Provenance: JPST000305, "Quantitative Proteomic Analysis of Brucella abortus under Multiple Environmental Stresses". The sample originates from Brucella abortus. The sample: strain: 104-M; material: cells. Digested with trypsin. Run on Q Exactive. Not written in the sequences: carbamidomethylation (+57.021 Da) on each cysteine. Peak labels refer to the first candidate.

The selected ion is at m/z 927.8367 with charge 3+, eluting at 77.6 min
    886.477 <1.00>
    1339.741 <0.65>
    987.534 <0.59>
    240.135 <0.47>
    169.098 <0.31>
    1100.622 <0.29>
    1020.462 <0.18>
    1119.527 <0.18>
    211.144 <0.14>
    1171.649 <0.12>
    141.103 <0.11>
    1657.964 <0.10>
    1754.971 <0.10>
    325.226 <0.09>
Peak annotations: 886.48: y8; 987.53: y9; 1100.62: y10; 1171.65: y11; 1339.74: y13; 1020.46: b10; 1119.53: b11; 141.10: int PA-CO; 169.10: int PA; 211.14: int PL; 240.14: int PAA
Hits: {"YIVAAANDSDVPLLPAAITPGEMLALR": "90%"}
Mods: none; Species: Brucella abortus; Measured neutral mass: 2780.488 Da